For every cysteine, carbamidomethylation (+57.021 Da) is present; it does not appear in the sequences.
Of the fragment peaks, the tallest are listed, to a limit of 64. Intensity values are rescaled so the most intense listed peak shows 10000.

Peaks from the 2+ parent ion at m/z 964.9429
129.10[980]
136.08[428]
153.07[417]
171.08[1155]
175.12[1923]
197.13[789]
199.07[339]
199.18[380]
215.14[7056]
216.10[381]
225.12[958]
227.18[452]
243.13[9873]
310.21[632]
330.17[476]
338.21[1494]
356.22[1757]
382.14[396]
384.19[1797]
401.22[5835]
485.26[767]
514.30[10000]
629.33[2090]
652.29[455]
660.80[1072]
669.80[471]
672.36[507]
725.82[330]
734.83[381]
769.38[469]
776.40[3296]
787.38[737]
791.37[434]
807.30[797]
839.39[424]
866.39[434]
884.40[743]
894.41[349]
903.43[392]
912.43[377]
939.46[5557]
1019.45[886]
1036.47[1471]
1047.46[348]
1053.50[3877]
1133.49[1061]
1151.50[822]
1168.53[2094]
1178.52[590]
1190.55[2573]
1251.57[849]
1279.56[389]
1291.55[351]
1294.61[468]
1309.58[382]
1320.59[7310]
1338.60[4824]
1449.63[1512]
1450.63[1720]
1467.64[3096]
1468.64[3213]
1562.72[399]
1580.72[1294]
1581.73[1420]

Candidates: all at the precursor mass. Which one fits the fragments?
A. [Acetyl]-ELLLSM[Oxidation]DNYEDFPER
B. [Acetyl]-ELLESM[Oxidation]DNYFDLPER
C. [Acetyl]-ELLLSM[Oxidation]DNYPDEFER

B
Compare the matched b and y ions: 2 for A, 8 for B and 1 for C.

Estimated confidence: 90%
Ions assigned:
  136.08 imm Y
  175.12 y1
  330.17 internal-LES
  338.21 internal-LLE-H2O
  356.22 internal-LLE
  384.19 y3-NH3
  401.22 y3
  514.30 y4
  629.33 y5
  776.40 y6
  939.46 y7
  1036.47 y8-NH3
  1053.50 y8
  1151.50 y9-NH3
  1168.53 y9
  1251.57 y10-CH4SO
  1338.60 y11-CH4SO
  1467.64 y12-CH4SO
  1468.64 y12-CH4SO+i
  1580.72 y13-CH4SO
  1581.73 y13-CH4SO+i